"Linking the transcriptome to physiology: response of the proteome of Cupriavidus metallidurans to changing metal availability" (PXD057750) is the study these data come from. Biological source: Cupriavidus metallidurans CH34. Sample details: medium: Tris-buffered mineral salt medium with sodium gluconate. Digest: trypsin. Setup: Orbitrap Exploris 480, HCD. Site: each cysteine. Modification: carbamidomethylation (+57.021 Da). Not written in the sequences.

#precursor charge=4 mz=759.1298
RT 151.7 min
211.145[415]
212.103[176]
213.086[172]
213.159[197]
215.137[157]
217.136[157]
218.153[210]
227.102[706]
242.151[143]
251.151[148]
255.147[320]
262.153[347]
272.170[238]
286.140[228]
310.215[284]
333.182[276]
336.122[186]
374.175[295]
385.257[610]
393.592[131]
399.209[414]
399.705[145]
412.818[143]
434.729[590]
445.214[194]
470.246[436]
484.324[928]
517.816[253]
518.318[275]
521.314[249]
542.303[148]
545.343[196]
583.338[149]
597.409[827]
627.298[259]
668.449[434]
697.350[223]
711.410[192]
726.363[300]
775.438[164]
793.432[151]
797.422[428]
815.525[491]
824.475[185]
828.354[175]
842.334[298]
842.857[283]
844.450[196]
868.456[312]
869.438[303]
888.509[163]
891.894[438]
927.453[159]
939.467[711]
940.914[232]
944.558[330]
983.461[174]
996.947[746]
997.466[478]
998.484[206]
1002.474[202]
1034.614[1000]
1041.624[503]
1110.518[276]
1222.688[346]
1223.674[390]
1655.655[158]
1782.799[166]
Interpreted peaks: y2 +PR at 272.170, y3 +L at 385.257, y4 +V at 484.324, y5 +L at 597.409, y6 +A at 668.449, y7 +F at 815.525, y8 +E at 944.558, y9 +P at 1041.624, y9++ at 521.314, b3 +GDY at 336.122, b14++ at 842.334, b15++ +V at 891.894, b17++ +PI at 996.947, y2-NH3 at 255.147, int(VPI) at 310.215, int(PEF) at 374.175
Candidates:
  GDYFCVAEDGHRFEVPIPEFALVLPR [high, 90%]
Modifications: only the fixed ones
Molecular formula: C140H205N35O39S
Theoretical neutral mass: 3032.4855 Da
Error: +1.5 ppm
Bond coverage: 11 of 25
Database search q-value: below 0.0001
Species: Cupriavidus metallidurans